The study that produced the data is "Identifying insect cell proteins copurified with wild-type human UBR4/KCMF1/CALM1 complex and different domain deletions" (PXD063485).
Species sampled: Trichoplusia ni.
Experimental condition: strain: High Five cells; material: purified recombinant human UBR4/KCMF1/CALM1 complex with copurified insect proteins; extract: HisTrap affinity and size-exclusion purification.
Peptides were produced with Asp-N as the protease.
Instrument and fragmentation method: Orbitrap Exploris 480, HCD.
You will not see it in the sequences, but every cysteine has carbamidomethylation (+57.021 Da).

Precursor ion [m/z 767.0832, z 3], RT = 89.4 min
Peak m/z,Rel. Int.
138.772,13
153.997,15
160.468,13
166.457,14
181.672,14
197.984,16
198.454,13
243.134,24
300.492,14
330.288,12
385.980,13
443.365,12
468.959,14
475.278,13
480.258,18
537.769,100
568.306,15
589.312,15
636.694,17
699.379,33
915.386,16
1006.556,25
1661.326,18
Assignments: y2-NH3+ 243.134; b8++ 480.258; b9++ 537.769; b6+ 699.379
Assignment: DGRTIRYPDPLIKVNDSVQL (0.60)
Observed mass: 2298.228 Da